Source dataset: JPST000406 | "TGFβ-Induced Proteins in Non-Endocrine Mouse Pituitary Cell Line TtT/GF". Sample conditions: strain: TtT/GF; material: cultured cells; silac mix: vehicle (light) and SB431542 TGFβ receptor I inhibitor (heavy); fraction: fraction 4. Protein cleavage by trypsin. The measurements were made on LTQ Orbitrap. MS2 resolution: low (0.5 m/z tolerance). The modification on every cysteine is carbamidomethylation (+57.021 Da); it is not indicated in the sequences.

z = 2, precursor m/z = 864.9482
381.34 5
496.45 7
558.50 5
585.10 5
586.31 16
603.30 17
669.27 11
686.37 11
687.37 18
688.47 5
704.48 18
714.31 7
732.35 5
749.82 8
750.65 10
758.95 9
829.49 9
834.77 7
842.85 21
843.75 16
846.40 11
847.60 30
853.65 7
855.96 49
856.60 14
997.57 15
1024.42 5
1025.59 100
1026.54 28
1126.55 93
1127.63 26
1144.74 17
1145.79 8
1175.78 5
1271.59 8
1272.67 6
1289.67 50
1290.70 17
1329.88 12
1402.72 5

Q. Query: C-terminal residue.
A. That is arginine (R).

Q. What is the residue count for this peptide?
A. It contains 14 residues.

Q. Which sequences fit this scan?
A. VLNLYTPVNEFEER(+6.02)
Estimated confidence: 0.99

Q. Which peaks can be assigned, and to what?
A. 586.31 y4, 603.30 b5, 686.37 b6-H2O, 687.37 b6-NH3, 688.47 b6-NH3 13C, 704.48 b6, 749.82 y12-H2O^2, 758.95 y12^2, 829.49 y6, 855.96 prec-H2O^2, 997.57 b9-NH3, 1025.59 y8, 1026.54 y8 13C, 1126.55 y9, 1127.63 y9 13C, 1271.59 y10-H2O, 1289.67 y10